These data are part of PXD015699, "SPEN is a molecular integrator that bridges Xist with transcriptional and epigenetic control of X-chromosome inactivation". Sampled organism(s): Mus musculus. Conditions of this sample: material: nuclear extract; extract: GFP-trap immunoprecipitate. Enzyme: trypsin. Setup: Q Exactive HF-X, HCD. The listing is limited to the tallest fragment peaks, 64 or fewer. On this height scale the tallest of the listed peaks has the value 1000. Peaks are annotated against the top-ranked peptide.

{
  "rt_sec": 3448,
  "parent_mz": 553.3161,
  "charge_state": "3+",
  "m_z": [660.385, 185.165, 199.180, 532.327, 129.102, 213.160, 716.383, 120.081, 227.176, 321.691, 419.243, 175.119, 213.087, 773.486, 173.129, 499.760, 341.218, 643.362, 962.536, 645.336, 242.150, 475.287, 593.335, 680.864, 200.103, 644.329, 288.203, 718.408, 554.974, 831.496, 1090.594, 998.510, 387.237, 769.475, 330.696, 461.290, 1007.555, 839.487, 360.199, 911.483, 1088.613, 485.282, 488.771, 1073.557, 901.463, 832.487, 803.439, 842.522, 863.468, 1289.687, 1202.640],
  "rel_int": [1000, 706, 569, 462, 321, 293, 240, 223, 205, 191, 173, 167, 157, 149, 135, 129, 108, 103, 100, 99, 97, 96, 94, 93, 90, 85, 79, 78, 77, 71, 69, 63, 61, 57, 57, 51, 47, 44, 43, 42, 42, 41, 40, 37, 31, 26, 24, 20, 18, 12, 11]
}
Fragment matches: 129.102 y1-H2O, 199.180 a2, 227.176 b2, 475.287 y4, 680.864 y12 2+, 716.383 y13 2+, 718.408 y6, 831.496 y7, 962.536 y8, 1073.557 y9-NH3, 1090.594 y9, 1289.687 y11
Best candidate: LLAAAQQMLKDSQLK
Conf.: 99%
Mods: none
Elemental formula: C72H128N20O22S
Monoisotopic mass: 1656.9233 Da
Error: +1.9 ppm
Explained intensity: 26%
Bond coverage: 8 of 14
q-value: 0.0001
From protein: Serine/threonine-protein kinase N3 (Pkn3, Q8K045)
Protein's organism: Mus musculus
Observed mass: 1656.926 Da